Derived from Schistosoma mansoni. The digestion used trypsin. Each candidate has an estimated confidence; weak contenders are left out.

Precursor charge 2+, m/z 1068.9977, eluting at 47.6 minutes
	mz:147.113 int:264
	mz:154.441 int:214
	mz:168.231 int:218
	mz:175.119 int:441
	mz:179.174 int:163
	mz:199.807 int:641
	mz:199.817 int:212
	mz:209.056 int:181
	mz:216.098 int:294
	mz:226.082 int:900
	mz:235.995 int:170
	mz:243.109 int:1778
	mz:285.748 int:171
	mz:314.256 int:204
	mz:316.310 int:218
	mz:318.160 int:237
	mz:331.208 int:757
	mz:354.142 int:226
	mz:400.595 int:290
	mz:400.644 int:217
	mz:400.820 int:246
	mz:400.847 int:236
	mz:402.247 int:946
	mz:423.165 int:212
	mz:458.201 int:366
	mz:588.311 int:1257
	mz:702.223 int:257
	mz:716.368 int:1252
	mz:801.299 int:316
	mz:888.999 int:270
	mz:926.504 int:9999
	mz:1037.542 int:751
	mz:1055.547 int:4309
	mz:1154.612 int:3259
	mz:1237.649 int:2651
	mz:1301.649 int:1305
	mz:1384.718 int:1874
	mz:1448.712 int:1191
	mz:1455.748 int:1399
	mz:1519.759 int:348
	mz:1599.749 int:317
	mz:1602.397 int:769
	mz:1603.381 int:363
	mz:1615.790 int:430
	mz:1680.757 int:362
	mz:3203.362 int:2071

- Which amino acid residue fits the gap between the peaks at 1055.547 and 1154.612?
  The step is 99.065; valine (V) has residue mass 99.068 and matches it.

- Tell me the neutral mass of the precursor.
  First m/z − 1.00728, then × 2: 2135.981 Da.

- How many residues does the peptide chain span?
  A total of 19 residues.

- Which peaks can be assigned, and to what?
  y1 = 175.12; y3 = 331.21; y4 = 402.25; y6 = 588.31; y7 = 716.37; y9 = 926.50; y10 = 1055.55; y11 = 1154.61; y12 = 1301.65; y13 = 1448.71; y14 = 1519.76; b2 = 243.11; b4 = 458.20; y10-H2O = 1037.54; y12-CH4SO = 1237.65; y13-CH4SO = 1384.72; y15-CH4SO = 1615.79; b2-NH3 = 226.08; internal NT = 216.10

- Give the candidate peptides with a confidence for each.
  NQNTC[+57.0215]AFM[+15.9949]VEPIQGEAGVR
Certainty: 0.99